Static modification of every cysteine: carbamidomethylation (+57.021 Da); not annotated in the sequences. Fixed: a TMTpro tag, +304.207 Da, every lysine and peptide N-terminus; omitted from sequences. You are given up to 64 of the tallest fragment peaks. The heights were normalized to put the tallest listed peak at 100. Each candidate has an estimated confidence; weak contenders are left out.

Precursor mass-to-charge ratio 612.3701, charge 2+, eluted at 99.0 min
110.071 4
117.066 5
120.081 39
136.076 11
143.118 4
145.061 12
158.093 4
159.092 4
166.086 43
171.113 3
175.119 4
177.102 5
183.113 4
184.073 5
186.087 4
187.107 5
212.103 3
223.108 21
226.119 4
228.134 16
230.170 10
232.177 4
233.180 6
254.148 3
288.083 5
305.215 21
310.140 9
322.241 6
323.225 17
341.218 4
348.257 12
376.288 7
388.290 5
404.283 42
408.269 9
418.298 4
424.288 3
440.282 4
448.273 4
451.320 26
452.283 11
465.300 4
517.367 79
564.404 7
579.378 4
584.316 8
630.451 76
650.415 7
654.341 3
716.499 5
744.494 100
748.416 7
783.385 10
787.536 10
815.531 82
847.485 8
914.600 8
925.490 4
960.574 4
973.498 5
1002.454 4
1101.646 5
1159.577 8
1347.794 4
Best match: VILNAVSGF [99%]
Modifications: only the fixed ones
Elemental formula: C51[13C]7H95N11[15N]2O15
Precursor error: +0.8 ppm
Share of listed intensity explained: 69%
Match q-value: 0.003
Protein: Torsin-1A (Tor1a, Q68G38)
Protein's organism: Rattus norvegicus
Stretches of unproven order: none
Peak annotations:
int. SG-CO 117.066
imm(F) 120.081
int. AV-CO 143.118
int. SG 145.061
int. NA-CO 158.093
y1+ 166.086
int. AV 171.113
int. NA 186.087
int. VS 187.107
y2+ 223.108
int. LN 228.134
intact tag 305.215
y3+ 310.140
int. ILN 341.218
a1+ 376.288
b1+ 404.283
b2+ 517.367
b3+ 630.451
a4+ 716.499
b4+ 744.494
a5+ 787.536
b5+ 815.531
b6+ 914.600

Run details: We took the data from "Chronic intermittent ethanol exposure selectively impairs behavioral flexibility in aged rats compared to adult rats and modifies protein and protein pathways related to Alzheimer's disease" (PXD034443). The specimen is from Rattus norvegicus. Recorded for this sample: material: hippocampus; time: aged (70 weeks old at start); tmt mix: ethanol gavage and water gavage rats; fraction: 5. The proteins were cleaved with trypsin. Spectra from Q Exactive HF.